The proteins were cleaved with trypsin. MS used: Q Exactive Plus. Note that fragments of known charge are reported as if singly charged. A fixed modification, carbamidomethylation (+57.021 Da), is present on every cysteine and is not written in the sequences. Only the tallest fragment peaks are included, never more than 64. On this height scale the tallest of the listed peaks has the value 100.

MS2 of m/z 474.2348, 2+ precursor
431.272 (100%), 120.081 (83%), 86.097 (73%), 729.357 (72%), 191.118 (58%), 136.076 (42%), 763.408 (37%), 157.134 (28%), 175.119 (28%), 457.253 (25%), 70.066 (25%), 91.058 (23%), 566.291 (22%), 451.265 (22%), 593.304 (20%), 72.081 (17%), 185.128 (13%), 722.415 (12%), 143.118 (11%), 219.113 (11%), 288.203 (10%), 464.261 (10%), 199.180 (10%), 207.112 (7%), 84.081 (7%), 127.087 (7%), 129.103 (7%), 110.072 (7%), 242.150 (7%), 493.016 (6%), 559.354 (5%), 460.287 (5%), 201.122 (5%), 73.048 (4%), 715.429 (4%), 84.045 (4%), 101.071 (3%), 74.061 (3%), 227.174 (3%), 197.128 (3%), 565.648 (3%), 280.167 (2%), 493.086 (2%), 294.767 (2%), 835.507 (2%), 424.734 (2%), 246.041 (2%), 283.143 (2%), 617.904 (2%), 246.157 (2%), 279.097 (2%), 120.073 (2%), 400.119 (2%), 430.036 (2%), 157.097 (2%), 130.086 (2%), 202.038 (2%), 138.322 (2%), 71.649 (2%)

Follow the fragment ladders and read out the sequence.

Precursor record: m/z 474.2348 | charge 2+ | neutral mass 946.455 Da.

y ladder (C-terminus first), start = water + proton (19.018):
y1 175.119: +156.101 = R
y2 288.203: +113.084 = L/I
y3 451.265: +163.062 = Y
y4 566.291: +115.026 = D
y5 729.357: +163.066 = Y
From the last y ion to the whole peptide (MH+): 218.11 = a gap consistent with A + F

Sequence with mass gaps: {218.11}YDYLR. Each L may be isoleucine.

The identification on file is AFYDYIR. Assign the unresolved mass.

218.11: AF, 218.106 by calculation
The peptide's calculated mass is 946.455 Da.

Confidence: confident, 98%
Identified fragments: {"86.097": "imm(L/I)", "120.081": "imm(F)", "136.076": "imm(Y)", "175.119": "y(1)+", "191.118": "a(2)+", "219.113": "b(2)+", "279.097": "internal YD", "288.203": "y(2)+", "451.265": "y(3)+", "566.291": "y(4)+", "729.357": "y(5)+"}